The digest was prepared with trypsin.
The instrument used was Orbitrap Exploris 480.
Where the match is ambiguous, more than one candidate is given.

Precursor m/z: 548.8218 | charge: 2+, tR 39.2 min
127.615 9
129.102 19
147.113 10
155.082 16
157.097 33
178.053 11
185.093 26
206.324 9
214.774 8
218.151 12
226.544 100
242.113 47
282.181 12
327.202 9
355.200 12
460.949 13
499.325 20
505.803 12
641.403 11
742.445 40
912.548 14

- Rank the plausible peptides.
  SPGLTAAPAIAK (secure)

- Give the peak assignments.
  y(1) (147.11), y(2) (218.15), y(5) (499.33), y(7) (641.40), y(8) (742.45), y(10) (912.55), b(2) (185.09), b(3) (242.11), b(4) (355.20), y(1)-H2O (129.10), a(2) (157.10), a(4) (327.20), internal PG (155.08), internal PAI (282.18)

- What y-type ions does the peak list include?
  y1, y2, y5, y7, y8 and y10.

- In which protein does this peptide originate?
  Ferredoxin (JM64_02090, A0A172T237, Fervidobacterium pennivorans), residues 341 to 352 (other genes whose proteins hold it: 4).

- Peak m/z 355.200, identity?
  Identity of m/z 355.200: b(4) - the first 4 residues (SPGL), charge 1+.

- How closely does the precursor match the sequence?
  With a calculated m/z of 548.8217, the error comes to +0.2 ppm.